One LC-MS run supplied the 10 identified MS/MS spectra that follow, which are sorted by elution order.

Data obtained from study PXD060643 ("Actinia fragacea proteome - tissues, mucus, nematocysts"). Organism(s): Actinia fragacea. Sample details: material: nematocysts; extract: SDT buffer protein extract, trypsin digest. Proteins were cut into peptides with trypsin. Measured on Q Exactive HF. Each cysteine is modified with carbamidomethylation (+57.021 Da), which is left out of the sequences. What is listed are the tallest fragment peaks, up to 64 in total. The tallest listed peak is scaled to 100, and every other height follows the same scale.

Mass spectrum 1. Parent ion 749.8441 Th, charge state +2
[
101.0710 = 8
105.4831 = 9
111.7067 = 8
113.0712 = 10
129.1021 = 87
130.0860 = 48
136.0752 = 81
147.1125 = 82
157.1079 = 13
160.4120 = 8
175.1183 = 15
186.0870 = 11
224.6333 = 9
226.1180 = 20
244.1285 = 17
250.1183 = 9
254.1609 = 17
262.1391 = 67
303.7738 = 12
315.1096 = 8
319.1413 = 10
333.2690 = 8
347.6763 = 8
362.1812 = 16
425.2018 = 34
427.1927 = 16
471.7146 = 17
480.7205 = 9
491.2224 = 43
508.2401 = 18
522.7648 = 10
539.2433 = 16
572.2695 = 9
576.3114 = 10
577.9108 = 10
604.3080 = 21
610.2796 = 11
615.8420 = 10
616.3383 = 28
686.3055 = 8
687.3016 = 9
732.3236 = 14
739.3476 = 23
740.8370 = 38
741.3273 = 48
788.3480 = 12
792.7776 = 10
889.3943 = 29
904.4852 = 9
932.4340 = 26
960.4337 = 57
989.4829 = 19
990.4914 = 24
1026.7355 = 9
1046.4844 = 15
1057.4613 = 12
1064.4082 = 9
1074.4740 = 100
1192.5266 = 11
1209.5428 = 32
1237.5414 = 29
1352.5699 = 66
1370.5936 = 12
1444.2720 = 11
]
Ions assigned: 129.10 y1-H2O | 130.09 y1-NH3 | 136.08 imm(Y) | 147.11 y1 | 186.09 AN internal | 244.13 y2-H2O | 254.16 b2 | 262.14 y2 | 425.20 y3 | 471.71 b8-H2O++ | 480.72 b8++ | 539.24 y4 | 610.28 y5 | 687.30 b5 | 740.84 prec-H2O++ | 741.33 prec-NH3++ | 788.35 b6 | 889.39 b7 | 932.43 a8 | 960.43 b8 | 1046.48 a9 | 1074.47 b9 | 1209.54 a10 | 1237.54 b10 | 1352.57 b11
Best hit: RPWCSTTANYDK, almost certain
Matched intensity: 65%; Cleavages seen: 8 of 11; Precursor neutral mass: 1497.674 Da

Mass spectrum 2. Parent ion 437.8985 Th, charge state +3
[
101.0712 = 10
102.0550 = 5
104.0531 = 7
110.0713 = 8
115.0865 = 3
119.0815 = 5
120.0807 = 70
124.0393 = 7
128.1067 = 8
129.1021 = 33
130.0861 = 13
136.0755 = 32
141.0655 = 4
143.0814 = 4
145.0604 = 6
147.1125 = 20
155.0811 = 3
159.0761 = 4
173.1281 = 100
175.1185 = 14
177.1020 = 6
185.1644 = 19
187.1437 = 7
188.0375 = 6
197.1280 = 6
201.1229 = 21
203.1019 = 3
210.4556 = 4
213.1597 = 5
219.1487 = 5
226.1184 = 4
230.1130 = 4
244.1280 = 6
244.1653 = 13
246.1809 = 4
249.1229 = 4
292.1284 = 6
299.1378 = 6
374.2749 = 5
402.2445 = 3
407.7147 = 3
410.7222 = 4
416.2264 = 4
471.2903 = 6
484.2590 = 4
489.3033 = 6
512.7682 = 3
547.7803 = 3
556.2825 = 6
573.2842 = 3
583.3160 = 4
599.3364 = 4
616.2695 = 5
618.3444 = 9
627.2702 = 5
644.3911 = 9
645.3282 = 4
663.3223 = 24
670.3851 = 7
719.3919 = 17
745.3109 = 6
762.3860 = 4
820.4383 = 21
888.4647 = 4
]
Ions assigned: 102.06 imm(E) | 120.08 imm(F) | 129.10 y1-H2O | 130.09 y1-NH3 | 145.06 SG internal | 147.11 y1 | 173.13 a2 | 201.12 b2 | 203.10 TT internal | 244.13 DK internal | 246.18 y2 | 249.12 FT internal | 292.13 SGF internal | 374.27 y3 | 410.72 y7++ | 471.29 y4-H2O | 484.26 y8++ | 489.30 y4 | 512.77 y9++ | 556.28 y10++ | 618.34 y5 | 719.39 y6 | 820.44 y7
Best hit: TVSGFTTEDKVK, almost certain
Matched intensity: 56%; Cleavages seen: 10 of 11; Precursor neutral mass: 1310.674 Da

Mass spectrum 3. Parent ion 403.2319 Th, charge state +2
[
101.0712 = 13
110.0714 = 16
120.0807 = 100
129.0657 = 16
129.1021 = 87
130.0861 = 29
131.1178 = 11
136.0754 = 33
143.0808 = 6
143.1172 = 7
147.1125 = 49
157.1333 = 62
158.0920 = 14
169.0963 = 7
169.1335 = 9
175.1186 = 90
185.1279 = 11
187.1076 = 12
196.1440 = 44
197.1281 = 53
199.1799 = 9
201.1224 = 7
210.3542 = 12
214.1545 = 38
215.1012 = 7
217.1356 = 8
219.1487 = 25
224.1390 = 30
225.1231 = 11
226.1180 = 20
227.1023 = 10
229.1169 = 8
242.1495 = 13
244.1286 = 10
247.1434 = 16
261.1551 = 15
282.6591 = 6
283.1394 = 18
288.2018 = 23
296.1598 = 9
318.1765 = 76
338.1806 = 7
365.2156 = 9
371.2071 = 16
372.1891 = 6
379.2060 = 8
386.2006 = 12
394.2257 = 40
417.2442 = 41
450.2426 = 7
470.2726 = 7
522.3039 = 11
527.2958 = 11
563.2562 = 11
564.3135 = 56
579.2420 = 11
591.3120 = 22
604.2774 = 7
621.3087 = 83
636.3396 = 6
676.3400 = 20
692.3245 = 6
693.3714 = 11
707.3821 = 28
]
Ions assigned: 101.07 a1 | 120.08 imm(F) | 129.10 y1-H2O | 130.09 y1-NH3 | 147.11 y1 | 214.15 a2 | 224.14 b2-H2O | 225.12 b2-NH3 | 242.15 b2 | 244.13 y2-NH3 | 261.16 y2 | 282.66 y5++ | 318.18 y3 | 371.21 b3-H2O | 372.19 b3-NH3 | 394.23 prec-H2O++ | 417.24 y4 | 470.27 b4-H2O | 527.30 b5-H2O | 564.31 y5
Best hit: QIFVGNK, almost certain
Matched intensity: 44%; Cleavages seen: 5 of 6; Precursor neutral mass: 804.449 Da

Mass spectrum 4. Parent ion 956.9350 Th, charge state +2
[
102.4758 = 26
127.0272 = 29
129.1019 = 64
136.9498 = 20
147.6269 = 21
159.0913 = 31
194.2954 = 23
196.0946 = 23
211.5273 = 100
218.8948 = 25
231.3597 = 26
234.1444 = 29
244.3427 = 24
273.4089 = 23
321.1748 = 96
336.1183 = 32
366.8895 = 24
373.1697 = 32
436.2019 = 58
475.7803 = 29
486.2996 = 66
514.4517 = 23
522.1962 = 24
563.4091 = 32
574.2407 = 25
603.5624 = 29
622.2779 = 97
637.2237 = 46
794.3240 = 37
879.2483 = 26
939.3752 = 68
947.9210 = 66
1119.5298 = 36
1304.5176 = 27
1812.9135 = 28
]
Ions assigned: 129.10 y1-H2O | 373.17 b3 | 486.30 y4 | 574.24 b5 | 794.32 b7 | 939.38 b8-H2O | 947.92 prec-H2O++ | 1119.53 y9
Best hit: KEDNSGYYGYYSPNKK, highly likely
Matched intensity: 29%; Cleavages seen: 4 of 15; Precursor neutral mass: 1911.855 Da

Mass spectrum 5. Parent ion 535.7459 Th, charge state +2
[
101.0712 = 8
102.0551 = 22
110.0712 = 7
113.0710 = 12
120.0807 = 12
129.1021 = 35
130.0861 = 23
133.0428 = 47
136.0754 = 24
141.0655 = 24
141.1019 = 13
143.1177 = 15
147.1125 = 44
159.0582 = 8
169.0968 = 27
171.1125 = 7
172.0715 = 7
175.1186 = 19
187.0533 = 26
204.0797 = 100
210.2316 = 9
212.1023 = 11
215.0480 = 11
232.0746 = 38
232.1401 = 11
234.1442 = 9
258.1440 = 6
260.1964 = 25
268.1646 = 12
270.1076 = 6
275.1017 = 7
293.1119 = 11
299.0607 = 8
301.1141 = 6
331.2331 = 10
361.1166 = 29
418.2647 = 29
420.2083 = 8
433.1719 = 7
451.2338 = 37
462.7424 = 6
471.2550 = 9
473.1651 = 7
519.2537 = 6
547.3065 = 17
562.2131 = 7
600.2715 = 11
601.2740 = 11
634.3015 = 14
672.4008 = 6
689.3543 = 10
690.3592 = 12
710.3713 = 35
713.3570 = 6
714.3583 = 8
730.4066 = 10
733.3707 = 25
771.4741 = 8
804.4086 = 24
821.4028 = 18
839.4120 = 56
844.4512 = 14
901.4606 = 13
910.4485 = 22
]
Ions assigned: 102.06 imm(E) | 129.10 y1-H2O | 130.09 y1-NH3 | 133.04 a1 | 136.08 imm(Y) | 147.11 y1 | 204.08 a2 | 232.07 b2 | 260.20 y2 | 275.10 EY-H2O internal | 293.11 EY internal | 331.23 y3 | 361.12 b3 | 418.26 y4 | 420.21 y7++ | 547.31 y5 | 710.37 y6 | 821.40 y7-H2O | 839.41 y7 | 910.45 y8
Best hit: CAEYESALK, almost certain
Matched intensity: 53%; Cleavages seen: 8 of 8; Precursor neutral mass: 1069.477 Da

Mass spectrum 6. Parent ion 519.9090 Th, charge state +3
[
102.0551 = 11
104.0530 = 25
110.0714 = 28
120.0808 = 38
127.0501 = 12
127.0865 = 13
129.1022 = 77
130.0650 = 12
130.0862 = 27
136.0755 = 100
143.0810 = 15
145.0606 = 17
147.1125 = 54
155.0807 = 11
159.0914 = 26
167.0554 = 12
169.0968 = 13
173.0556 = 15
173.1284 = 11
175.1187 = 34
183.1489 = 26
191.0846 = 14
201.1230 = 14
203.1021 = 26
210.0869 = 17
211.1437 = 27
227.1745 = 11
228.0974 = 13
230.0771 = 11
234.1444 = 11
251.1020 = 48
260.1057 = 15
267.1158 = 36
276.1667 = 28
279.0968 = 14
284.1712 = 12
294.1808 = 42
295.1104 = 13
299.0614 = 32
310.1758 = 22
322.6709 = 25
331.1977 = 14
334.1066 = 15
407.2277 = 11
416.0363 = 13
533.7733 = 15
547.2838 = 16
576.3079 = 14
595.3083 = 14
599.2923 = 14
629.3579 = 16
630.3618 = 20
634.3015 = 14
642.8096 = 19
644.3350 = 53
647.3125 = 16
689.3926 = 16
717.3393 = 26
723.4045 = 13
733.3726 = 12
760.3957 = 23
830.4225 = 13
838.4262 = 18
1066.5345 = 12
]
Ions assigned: 104.05 imm(M) | 129.10 y1-H2O | 130.09 y1-NH3 | 136.08 imm(Y) | 145.06 a2 | 147.11 y1 | 173.06 b2 | 310.18 y2 | 334.11 SMD internal | 533.77 y9++ | 595.31 y5 | 599.29 y10++ | 634.30 y11-NH3++ | 642.81 y11++ | 723.40 y6 | 838.43 y7 | 1066.53 y9
Best hit: DGTSMDIDKADVYK, almost certain
Matched intensity: 34%; Cleavages seen: 9 of 13; Precursor neutral mass: 1556.705 Da

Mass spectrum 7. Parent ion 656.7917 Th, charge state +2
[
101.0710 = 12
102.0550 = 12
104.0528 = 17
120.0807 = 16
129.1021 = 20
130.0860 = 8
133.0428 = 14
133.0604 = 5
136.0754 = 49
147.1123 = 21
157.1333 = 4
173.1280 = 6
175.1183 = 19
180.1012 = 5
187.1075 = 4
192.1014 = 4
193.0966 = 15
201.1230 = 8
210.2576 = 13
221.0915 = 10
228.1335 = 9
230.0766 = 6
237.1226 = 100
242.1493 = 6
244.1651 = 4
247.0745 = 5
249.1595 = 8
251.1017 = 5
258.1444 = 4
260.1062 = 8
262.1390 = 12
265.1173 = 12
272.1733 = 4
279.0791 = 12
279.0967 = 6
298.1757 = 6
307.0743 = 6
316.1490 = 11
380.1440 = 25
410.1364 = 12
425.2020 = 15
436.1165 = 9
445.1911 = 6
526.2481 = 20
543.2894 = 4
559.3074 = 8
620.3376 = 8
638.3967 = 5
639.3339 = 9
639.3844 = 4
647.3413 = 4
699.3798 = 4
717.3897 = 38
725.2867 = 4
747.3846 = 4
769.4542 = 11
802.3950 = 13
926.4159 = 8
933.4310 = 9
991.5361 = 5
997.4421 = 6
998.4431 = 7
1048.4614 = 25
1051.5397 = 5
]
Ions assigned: 104.05 imm(M) | 129.10 y1-H2O | 130.09 y1-NH3 | 136.08 imm(Y) | 147.11 y1 | 237.12 a2 | 247.07 DM internal | 251.10 YD-CO internal | 262.14 y2 | 265.12 b2 | 279.10 YD internal | 380.14 b3 | 410.14 YDM internal | 425.20 y3 | 526.25 y4 | 639.33 y5 | 802.40 y6 | 933.43 y7 | 1048.46 y8
Best hit: TYDMYITYDK, almost certain
Matched intensity: 51%; Cleavages seen: 8 of 9; Precursor neutral mass: 1311.569 Da

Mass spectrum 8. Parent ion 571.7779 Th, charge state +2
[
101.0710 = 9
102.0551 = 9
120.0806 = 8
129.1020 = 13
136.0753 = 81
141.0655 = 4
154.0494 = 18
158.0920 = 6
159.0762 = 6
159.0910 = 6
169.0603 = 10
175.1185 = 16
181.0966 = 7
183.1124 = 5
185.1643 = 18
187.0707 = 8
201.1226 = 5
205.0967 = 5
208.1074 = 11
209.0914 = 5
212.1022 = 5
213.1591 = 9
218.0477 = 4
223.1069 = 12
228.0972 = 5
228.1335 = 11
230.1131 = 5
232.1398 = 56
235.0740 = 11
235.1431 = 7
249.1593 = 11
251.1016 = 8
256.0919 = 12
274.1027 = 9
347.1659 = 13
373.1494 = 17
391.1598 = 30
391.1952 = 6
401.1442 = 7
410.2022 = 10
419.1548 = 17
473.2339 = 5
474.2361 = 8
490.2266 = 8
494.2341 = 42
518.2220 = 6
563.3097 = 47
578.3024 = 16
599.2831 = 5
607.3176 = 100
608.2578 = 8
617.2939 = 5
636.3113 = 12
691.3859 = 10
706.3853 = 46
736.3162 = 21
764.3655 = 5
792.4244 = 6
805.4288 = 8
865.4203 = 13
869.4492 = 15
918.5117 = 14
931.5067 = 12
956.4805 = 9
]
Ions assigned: 102.06 a1 | 120.08 imm(F) | 136.08 imm(Y) | 158.09 y1-NH3 | 159.08 a2 | 169.06 b2-H2O | 175.12 y1 | 185.16 VL-CO internal | 187.07 b2 | 213.16 VL internal | 223.11 SY-CO internal | 232.14 y2 | 251.10 SY internal | 256.09 b3-H2O | 274.10 b3 | 347.17 y3 | 419.15 b4-H2O | 494.23 y4 | 518.22 b5-H2O | 607.32 y5 | 706.39 y6 | 869.45 y7 | 956.48 y8
Best hit: EGSYVLFDGR, almost certain
Matched intensity: 55%; Cleavages seen: 8 of 9; Precursor neutral mass: 1141.541 Da
Likely interfering peptide: QPLNINAAFR (2+), giving 578.30 y5 | 691.39 y6 | 805.43 y7 | 918.51 y8

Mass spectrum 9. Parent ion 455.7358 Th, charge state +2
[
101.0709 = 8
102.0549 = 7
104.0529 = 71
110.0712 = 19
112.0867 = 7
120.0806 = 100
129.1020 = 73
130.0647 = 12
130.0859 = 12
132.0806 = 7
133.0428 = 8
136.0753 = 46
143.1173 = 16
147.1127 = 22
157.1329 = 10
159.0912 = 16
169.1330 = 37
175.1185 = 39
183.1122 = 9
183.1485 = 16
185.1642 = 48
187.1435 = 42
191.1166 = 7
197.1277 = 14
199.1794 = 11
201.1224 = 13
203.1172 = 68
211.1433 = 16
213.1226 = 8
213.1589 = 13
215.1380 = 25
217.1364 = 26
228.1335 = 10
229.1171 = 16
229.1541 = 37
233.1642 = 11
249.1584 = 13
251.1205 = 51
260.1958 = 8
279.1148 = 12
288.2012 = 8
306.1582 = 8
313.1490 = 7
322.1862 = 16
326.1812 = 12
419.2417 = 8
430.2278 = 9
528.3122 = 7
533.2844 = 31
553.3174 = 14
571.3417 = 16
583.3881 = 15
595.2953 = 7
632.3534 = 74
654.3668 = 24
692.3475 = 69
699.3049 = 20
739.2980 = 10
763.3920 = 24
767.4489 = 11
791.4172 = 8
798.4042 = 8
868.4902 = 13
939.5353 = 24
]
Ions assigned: 104.05 imm(M) | 112.09 imm(R-NH3) | 120.08 imm(F) | 175.12 y1 | 251.12 a2 | 279.11 b2 | 306.16 y2 | 419.24 y3 | 533.28 y4 | 632.35 y5 | 763.39 y6
Best hit: FMVNLMR, almost certain
Matched intensity: 30%; Cleavages seen: 6 of 6; Precursor neutral mass: 909.457 Da

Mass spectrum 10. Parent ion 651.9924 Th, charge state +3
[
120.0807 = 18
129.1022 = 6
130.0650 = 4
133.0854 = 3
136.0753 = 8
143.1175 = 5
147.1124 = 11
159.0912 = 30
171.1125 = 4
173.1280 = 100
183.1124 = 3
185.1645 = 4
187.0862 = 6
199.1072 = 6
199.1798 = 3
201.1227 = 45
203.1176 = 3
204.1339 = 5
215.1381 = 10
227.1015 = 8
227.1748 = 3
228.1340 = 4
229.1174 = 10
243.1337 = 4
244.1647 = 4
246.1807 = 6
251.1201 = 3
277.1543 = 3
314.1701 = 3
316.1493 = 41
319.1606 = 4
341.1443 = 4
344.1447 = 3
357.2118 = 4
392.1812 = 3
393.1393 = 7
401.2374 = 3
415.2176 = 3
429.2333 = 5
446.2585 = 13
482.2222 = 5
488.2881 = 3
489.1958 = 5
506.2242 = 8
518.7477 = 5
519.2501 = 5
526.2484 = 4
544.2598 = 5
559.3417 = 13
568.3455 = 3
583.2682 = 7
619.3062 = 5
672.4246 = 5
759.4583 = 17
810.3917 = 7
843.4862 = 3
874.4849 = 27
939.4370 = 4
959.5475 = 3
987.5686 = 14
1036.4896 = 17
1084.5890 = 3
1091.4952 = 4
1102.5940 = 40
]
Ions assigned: 129.10 y1-H2O | 136.08 imm(Y) | 147.11 y1 | 159.09 imm(W) | 204.13 y2 | 228.13 b2 | 319.16 y3 | 482.22 y4 | 489.20 b4-NH3 | 506.22 b4 | 518.75 y9++ | 519.25 y9++ isotope | 583.27 y5 | 619.31 b5 | 810.39 y7 | 939.44 y8 | 1036.49 y9
Best hit: INDYLLWPENLTYDGK, almost certain
Matched intensity: 22%; Cleavages seen: 11 of 15; Precursor neutral mass: 1952.955 Da